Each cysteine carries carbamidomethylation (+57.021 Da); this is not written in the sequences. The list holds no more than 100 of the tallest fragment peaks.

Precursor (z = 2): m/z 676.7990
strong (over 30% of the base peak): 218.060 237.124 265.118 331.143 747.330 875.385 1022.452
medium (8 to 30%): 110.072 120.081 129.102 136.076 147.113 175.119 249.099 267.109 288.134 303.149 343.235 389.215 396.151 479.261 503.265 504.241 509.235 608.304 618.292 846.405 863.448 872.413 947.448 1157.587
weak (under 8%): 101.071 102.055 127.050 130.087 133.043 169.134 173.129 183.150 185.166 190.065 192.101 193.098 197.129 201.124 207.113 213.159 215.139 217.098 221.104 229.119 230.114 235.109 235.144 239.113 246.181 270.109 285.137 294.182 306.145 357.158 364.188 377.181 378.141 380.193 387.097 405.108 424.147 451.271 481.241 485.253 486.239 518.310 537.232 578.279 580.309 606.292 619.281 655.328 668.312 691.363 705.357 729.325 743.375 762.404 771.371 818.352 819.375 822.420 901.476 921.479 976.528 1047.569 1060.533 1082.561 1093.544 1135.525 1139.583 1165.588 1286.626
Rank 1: CGIFGAAGDDVDR
How sure: almost certain, 99%
Mods: only the fixed ones; Theoretical neutral mass: 1351.5827 Da; Mass error: +0.6 ppm; Intensity explained: 27%; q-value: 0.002; Source protein: Jacalin-type lectin domain-containing protein (DPMN_031957, A0A9D4M326); Order not fixed by the main ion series: C1-G2, G5-A6, A7-D9, V11-D12
Interpreted peaks:
y10 1022.452
b2 218.060
b3 331.143
y9 875.385
y7 747.330
y1 175.119
a3 303.149
Imm-F 120.081
y4 504.241
y3 389.215
a1 133.043
a2 190.065

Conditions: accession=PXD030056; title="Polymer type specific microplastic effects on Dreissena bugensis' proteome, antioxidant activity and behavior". The material is from Dreissena rostriformis bugensis. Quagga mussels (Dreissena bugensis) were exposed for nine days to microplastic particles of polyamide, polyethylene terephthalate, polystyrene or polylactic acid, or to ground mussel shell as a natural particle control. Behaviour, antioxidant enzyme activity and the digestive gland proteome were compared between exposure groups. Enzyme: trypsin. The spectra were recorded on Q Exactive HF-X.